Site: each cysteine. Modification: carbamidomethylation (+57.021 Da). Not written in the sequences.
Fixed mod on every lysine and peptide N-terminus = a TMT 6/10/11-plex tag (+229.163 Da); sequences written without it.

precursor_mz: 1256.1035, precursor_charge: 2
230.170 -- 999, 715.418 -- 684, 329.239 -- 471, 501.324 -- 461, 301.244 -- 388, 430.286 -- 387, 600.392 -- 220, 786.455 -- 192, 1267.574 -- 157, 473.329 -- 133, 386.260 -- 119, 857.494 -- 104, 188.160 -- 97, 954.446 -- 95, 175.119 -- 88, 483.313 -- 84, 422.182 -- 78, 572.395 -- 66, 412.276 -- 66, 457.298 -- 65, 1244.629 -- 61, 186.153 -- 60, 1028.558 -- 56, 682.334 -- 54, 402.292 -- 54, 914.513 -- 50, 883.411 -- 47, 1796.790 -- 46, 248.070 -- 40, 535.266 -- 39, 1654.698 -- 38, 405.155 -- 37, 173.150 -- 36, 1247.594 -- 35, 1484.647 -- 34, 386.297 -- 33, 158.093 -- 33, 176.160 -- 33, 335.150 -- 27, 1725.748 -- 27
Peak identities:
175.119	y1+ +R
335.150	y2+ +C
422.182	y3+ +S
535.266	y4+ +I
682.334	y5+ +F
883.411	y7+ +SN
954.446	y8+ +A
1267.574	y11+ +PSE
1725.748	y16+
1796.790	y17+ +A
329.239	b1+ +V
430.286	b2+ +T
501.324	b3+ +A
600.392	b4+ +V
715.418	b5+ +N(deam)
786.455	b6+ +A
857.494	b7+ +A
914.513	b8+ +G
1028.558	b9+ +N
1244.629	b11+ +SE
158.093	y1-NH3+
405.155	y3-NH3+
412.276	b2-H2O+
483.313	b3-H2O+
301.244	a1+
402.292	a2+
473.329	a3+
572.395	a4+
1247.594	parent-NH3++
248.070	internal-SC
230.170	cleaved tag
Candidates:
* VTAVN(deam)AAGNSEPSEASNFISCR (99%)
Modified residues: deamidation on N5
Theoretical neutral mass: 2510.1910 Da
Cleavages seen: 17 of 21
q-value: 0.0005
From protein: Titin (Ttn, A2ASS6)
Position in protein: 31104-31125
Organism: Mus musculus
Neutral mass: 2510.192 Da

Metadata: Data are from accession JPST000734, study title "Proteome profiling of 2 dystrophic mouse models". Source organism: Mus musculus. Experimental condition: strain: C57BL/6 background; material: tibialis anterior muscle; health: mixed: healthy and Duchenne muscular dystrophy models; time: 16 weeks of age; multiplexed genotypes: wild type, mdx, mdx52 (3 mice each); fraction: IEF fraction 23. For digestion, trypsin was used. Fragmentation: HCD; instrument: Q Exactive.